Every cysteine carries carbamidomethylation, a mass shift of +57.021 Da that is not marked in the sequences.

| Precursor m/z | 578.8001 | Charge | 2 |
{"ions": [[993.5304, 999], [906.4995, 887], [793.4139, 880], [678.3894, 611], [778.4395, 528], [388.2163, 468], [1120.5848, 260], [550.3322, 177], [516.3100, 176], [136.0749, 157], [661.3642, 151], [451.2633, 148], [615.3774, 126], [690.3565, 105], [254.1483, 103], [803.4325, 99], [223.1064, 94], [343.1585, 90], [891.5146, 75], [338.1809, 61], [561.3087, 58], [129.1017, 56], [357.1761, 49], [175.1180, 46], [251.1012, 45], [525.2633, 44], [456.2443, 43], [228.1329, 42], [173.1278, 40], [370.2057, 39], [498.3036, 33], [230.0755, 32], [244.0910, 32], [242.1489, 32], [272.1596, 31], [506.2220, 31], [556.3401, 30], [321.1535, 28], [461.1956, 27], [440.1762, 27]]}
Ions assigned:
immonium Y 136.0749
y1 175.1180
a2 223.1064
internal-QV 228.1329
internal-DQ 244.0910
b2 251.1012
y2-NH3 321.1535
y2 338.1809
internal-DQV 343.1585
internal-LDQ 357.1761
y3 451.2633
internal-LDQV 456.2443
b4-H2O 461.1956
y4 550.3322
y5-NH3 661.3642
y5 678.3894
y6 793.4139
y7 906.4995
y8 993.5304
Best candidate: YSLDQVIYR
Match confidence: 99%
Other possibilities: n/a
Modifications: none
Monoisotopic mass: 1155.5924 Da
Error: -5.9 ppm
Explained intensity: 66%
Bonds covered: 8 of 8
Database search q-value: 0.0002
Protein match: Tryptophan synthase beta chain-like PALP domain-containing protein (PPAR00522_LOCUS4656, A0A7S0UTX5)
Residues: 70-78
Neutral mass: 1155.586 Da
Stretches of unproven order: none

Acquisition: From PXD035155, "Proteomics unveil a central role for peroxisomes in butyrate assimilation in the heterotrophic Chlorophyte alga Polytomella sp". Organism: Polytomella sp. SAG 198.80. Total cell proteins stacked in 12% SDS-PAGE, in-gel trypsin digestion; nanoLC-MS/MS on Ultimate 3000 RSLCnano with C18 column (80 min gradient) and Q Exactive HF; label-free MS1 quantification. Experimental condition: strain: SAG 198.80; material: cells; medium: HAP medium with acetate (1 gC/L); time: exponential growth phase. The enzyme used for digestion was trypsin. Spectra from Q Exactive HF.